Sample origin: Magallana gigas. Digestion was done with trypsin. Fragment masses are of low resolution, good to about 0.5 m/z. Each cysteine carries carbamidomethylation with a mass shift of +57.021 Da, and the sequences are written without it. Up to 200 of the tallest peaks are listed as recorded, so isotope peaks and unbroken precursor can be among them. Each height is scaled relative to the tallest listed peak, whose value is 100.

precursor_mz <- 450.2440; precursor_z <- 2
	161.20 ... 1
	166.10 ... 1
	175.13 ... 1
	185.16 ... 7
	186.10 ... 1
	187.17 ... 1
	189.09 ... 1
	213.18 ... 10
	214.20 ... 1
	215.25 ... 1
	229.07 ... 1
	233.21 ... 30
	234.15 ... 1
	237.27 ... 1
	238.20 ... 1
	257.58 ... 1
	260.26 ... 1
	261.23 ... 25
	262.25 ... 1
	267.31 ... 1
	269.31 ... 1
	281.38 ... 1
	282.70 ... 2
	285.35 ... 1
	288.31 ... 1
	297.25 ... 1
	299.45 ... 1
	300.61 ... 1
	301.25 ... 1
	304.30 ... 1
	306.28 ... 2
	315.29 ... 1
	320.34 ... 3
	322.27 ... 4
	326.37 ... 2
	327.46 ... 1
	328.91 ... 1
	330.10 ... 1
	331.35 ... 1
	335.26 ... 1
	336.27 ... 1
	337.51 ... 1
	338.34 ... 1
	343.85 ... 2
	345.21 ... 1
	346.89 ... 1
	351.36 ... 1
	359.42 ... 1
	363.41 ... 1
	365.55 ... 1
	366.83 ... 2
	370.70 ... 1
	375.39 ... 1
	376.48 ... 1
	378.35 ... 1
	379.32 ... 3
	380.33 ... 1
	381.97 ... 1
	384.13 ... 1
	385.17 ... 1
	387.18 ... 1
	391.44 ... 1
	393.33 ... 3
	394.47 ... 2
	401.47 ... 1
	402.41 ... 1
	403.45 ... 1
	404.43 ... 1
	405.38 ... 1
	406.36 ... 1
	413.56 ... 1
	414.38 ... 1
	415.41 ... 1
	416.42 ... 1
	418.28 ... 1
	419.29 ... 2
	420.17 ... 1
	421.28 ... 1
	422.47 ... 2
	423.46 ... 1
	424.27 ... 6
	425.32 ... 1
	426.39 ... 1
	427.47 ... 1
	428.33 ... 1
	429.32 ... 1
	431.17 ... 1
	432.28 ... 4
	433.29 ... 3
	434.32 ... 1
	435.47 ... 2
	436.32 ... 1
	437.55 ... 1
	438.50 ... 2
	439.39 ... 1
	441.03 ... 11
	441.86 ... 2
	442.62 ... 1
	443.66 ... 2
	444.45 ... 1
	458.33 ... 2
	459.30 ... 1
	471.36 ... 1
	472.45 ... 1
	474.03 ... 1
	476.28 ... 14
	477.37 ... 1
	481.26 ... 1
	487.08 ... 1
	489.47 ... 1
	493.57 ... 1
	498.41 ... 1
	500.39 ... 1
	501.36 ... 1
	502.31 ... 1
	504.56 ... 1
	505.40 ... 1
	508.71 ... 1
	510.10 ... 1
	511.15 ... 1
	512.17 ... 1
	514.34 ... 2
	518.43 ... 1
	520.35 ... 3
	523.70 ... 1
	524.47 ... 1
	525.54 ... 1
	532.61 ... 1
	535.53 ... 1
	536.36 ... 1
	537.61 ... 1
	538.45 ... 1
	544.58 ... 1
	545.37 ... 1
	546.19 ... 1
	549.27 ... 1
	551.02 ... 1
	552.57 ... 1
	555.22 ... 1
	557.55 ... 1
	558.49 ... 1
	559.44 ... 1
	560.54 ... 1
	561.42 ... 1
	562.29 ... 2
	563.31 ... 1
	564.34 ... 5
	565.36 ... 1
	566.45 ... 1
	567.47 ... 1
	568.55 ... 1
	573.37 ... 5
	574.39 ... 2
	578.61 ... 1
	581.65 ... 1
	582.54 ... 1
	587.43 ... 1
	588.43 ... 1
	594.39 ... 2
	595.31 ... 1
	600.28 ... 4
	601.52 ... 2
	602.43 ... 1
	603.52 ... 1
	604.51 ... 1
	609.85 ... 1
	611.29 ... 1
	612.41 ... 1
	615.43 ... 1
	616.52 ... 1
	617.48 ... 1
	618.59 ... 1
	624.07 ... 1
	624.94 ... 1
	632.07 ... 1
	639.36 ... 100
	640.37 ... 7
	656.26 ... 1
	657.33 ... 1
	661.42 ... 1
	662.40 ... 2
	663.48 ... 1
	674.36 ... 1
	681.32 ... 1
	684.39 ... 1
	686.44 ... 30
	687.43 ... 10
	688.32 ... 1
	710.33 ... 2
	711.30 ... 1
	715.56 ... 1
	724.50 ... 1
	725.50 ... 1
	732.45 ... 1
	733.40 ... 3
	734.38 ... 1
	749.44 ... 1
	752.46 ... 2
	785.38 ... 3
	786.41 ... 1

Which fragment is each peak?
306.28 y2
476.28 y4
639.36 y5
320.34 y5++
261.23 b2
424.27 b3
594.39 b5
233.21 a2
441.03 precursor-H2O++
425.32 b3 iso1
477.37 y4 iso1
595.31 b5 iso1
640.37 y5 iso1

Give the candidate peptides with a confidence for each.
FLYGLMR, near certain